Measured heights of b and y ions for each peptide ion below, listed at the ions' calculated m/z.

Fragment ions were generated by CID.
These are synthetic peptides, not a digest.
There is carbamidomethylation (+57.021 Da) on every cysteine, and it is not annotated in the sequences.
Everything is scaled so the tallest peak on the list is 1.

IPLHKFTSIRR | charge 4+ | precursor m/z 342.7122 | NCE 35
111.078:0.01 [y(2)^3+]
166.114:0.01 [y(2)^2+]
175.119:0.01 [y(1)]
177.784:0.01 [y(4)^3+]
197.132:0.01 [b(5)^3+]
211.144:0.01 [b(2)]
211.466:0.01 [y(5)^3+]
231.147:0.01 [b(4)^2+]
260.489:0.01 [y(6)^3+]
266.172:0.01 [y(4)^2+]
295.195:0.01 [b(5)^2+]
303.187:0.01 [y(7)^3+]
308.848:0.01 [b(8)^3+]
316.696:0.01 [y(5)^2+]
324.228:0.01 [b(3)]
331.220:0.01 [y(2)]
346.543:0.01 [b(9)^3+]
348.874:0.02 [y(8)^3+]
368.729:0.01 [b(6)^2+]
386.568:0.07 [y(9)^3+]
390.230:0.02 [y(6)^2+]
398.577:0.01 [b(10)^3+]
418.919:1.00 [y(10)^3+]
419.253:1.00 [b(7)^2+]
444.304:0.01 [y(3)]
454.277:0.01 [y(7)^2+]
461.287:0.01 [b(4)]
519.311:0.01 [b(9)^2+]
522.807:0.03 [y(8)^2+]
531.336:0.01 [y(4)]
579.349:0.01 [y(9)^2+]
589.382:0.01 [b(5)]
597.361:0.01 [b(10)^2+]
632.384:0.01 [y(5)]

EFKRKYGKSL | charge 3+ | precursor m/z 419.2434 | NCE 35
132.102:0.04 [y(1)]
174.118:0.01 [y(3)^2+]
203.110:0.01 [b(3)^2+]
219.134:0.09 [y(2)]
277.118:0.01 [b(2)]
281.161:0.01 [b(4)^2+]
284.160:0.02 [y(5)^2+]
345.208:0.02 [b(5)^2+]
347.229:0.02 [y(3)]
348.208:0.03 [y(6)^2+]
404.250:0.06 [y(4)]
405.213:0.02 [b(3)]
426.259:0.14 [y(7)^2+]
455.251:0.02 [b(7)^2+]
490.306:0.13 [y(8)^2+]
519.298:0.21 [b(8)^2+]
561.314:0.01 [b(4)]
562.814:1.00 [b(9)^2+]
563.840:0.40 [y(9)^2+]
567.314:0.09 [y(5)]
689.409:0.01 [b(5)]
695.409:0.01 [y(6)]
851.510:0.01 [y(7)]
852.473:0.01 [b(6)]
909.494:0.01 [b(7)]
979.605:0.01 [y(8)]
1037.589:0.01 [b(8)]

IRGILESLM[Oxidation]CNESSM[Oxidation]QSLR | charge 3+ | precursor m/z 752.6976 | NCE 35
252.150:0.01 [y(4)^2+]
270.192:0.03 [b(2)]
277.195:0.01 [b(5)^2+]
288.203:0.11 [y(2)]
325.668:0.02 [y(5)^2+]
327.214:0.03 [b(3)]
369.184:0.03 [y(6)^2+]
375.235:0.22 [y(3)]
385.232:0.02 [b(7)^2+]
412.700:0.06 [y(7)^2+]
440.298:0.12 [b(4)]
441.774:0.08 [b(8)^2+]
477.221:0.03 [y(8)^2+]
503.294:0.24 [y(4)]
515.292:0.15 [b(9)^2+]
534.243:0.04 [y(9)^2+]
553.382:0.20 [b(5)]
595.307:0.07 [b(10)^2+]
614.258:0.30 [y(10)^2+]
650.329:0.18 [y(5)]
652.328:0.27 [b(11)^2+]
682.425:0.36 [b(6)]
687.776:0.31 [y(11)^2+]
716.850:1.00 [b(12)^2+]
737.361:0.43 [y(6)]
744.318:0.20 [y(12)^2+]
760.366:0.05 [b(13)^2+]
769.457:0.11 [b(7)]
787.834:0.23 [y(13)^2+]
803.882:0.07 [b(14)^2+]
824.393:0.78 [y(7)]
852.355:0.13 [y(14)^2+]
877.400:0.13 [b(15)^2+]
882.541:0.36 [b(8)]
908.897:0.07 [y(15)^2+]
941.429:0.21 [b(16)^2+]
953.436:0.23 [y(8)]
965.439:0.03 [y(16)^2+]
984.945:0.10 [b(17)^2+]
993.950:0.05 [y(17)^2+]
1029.576:0.29 [b(9)]
1041.487:0.26 [b(18)^2+]
1067.479:0.12 [y(9)]
1072.001:0.01 [y(18)^2+]
1189.607:0.04 [b(10)]
1227.509:0.17 [y(10)]
1303.650:0.04 [b(11)]
1374.545:0.05 [y(11)]
1432.692:0.04 [b(12)]
1519.724:0.01 [b(13)]
1574.661:0.01 [y(13)]
1606.756:0.01 [b(14)]

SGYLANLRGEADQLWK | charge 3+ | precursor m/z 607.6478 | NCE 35
308.124:0.19 [b(3)]
333.192:0.01 [y(2)]
345.184:0.01 [y(5)^2+]
380.703:0.01 [y(6)^2+]
421.208:0.08 [b(4)]
438.240:0.05 [b(8)^2+]
445.224:0.01 [y(7)^2+]
446.276:0.01 [y(3)]
466.751:0.01 [b(9)^2+]
492.245:0.06 [b(5)]
531.272:0.04 [b(10)^2+]
551.786:0.04 [y(9)^2+]
566.791:0.02 [b(11)^2+]
574.335:0.02 [y(4)]
608.328:0.01 [y(10)^2+]
665.349:0.32 [y(11)^2+]
688.334:0.01 [b(13)^2+]
689.362:0.02 [y(5)]
700.868:1.00 [y(12)^2+]
719.372:0.01 [b(7)]
744.876:0.02 [b(14)^2+]
757.410:0.93 [y(13)^2+]
760.399:0.04 [y(6)]
837.915:0.03 [b(15)^2+]
838.941:0.28 [y(14)^2+]
867.452:0.04 [y(15)^2+]
875.473:0.01 [b(8)]
889.441:0.01 [y(7)]
932.495:0.01 [b(9)]
946.463:0.06 [y(8)]
1061.537:0.01 [b(10)]
1102.564:0.01 [y(9)]
1132.575:0.01 [b(11)]